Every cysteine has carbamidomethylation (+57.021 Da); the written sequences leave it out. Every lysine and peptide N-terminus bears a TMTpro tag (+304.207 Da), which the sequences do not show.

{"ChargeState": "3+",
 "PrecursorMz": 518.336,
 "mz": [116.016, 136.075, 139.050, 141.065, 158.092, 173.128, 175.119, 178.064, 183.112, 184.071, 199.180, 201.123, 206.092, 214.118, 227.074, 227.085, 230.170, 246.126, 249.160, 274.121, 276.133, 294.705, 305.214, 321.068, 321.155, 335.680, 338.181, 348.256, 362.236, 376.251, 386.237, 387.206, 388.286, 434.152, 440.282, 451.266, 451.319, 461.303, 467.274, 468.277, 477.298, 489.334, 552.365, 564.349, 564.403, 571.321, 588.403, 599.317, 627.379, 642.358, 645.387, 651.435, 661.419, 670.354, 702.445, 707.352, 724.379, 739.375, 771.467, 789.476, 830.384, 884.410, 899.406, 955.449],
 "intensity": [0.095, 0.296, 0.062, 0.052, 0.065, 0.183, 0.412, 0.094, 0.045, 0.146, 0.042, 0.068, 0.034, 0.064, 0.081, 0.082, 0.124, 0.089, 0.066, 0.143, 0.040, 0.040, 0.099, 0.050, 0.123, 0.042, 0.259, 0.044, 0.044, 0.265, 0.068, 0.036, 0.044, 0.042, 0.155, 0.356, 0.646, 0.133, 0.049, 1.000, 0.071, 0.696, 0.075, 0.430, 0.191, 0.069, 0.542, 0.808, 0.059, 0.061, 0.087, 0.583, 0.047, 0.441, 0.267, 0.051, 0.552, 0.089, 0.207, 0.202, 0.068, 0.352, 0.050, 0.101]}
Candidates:
1. AIVNSISLK (confidence 99%)
PTMs: only the fixed ones
Formula: C58[13C]14H127N13[15N]4O19
Calculated mass: 1551.9845 Da
Intensity explained: 32%
Cleavages seen: 8 of 8
Neutral mass: 1551.986 Da
Residues whose order the peaks leave open: none
Peak identities: 489.334: b2 | 451.319: y1 | 651.435: y3 | 588.403: b3 | 702.445: b4 | 376.251: b1 | 771.467: b5-H2O | 789.476: b5 | 564.403: y2 | 305.214: whole tag | 348.256: a1

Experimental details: The digestion used trypsin. Spectra from Orbitrap Exploris 480. Fragment m/z values are singly charged equivalents where a charge could be assigned, and as recorded otherwise.